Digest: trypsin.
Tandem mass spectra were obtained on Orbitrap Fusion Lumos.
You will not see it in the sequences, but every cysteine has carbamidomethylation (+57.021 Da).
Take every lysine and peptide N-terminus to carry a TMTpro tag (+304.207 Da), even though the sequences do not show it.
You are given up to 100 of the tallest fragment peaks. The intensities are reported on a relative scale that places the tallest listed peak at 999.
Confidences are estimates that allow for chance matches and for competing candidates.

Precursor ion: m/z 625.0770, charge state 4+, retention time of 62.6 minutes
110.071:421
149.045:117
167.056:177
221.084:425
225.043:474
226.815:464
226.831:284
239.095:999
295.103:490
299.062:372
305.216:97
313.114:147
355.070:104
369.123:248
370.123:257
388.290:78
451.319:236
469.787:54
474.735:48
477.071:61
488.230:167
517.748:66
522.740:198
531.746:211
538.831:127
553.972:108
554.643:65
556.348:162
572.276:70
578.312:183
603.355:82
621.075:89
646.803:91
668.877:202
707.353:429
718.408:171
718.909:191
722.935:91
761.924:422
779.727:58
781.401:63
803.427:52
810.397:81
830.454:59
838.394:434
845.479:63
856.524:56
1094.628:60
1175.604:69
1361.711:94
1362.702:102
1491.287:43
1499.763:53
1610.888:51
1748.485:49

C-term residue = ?
K, lysine.

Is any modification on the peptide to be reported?
None.

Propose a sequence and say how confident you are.
- TGDEMHSVMEAGPMLRK: 99%

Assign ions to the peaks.
- 451.319: y(1)
- 538.831: y(7)^2+
- 603.355: y(8)^2+
- 668.877: y(9)^2+
- 718.408: y(10)^2+
- 761.924: y(11)^2+
- 830.454: y(12)^2+
- 553.972: y(12)^3+
- 578.312: b(3)
- 707.353: b(4)
- 838.394: b(5)
- 488.230: b(6)^2+
- 531.746: b(7)^2+
- 646.803: b(9)^2+
- 522.740: b(7)-H2O^2+
- 572.276: b(8)-H2O^2+
- 810.397: a(5)
- 110.071: H immonium
- 305.216: cleaved tag
- 718.909: y(10)^2+ 13C

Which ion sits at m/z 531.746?
At m/z 531.746: b(7)^2+, corresponding to the first 7 residues (TGDEMHS), charge 2+.

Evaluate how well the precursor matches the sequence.
Theory gives m/z 625.0769; the error is then +0.2 ppm.

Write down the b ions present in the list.
b3, b4, b5, b6, b7 and b9.

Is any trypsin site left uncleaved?
Missed cleavage count: 1; located after R16.